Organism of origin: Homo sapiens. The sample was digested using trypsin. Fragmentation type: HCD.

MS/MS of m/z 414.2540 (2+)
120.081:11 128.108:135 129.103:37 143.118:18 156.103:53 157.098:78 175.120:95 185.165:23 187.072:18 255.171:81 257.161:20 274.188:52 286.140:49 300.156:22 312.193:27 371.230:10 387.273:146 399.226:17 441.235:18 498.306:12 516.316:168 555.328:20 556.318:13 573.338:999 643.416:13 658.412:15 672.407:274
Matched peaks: y1 +R = 175.120; y2 +V = 274.188; y3 +I = 387.273; y4 +E = 516.316; y5 +G = 573.338; y6 +V = 672.407; b1 +[+42.0106]-L = 156.103; b2 +V = 255.171; b3 +G = 312.193; b4 +E = 441.235; y2-NH3 = 257.161; y4-H2O = 498.306; y5-H2O = 555.328; a1 = 128.108; internal VG-CO = 129.103; internal VG = 157.098; internal GE = 187.072; internal VGE = 286.140; internal GEI = 300.156; internal VGEI = 399.226
Peptide call: [+42.0106]-LVGEIVR (65%) or [+42.0106]-IVGEIVR (25%) or [+42.0106]-IVGELVR (5%)
The I/L forms fit the peaks equally well.
Observed mass: 826.493 Da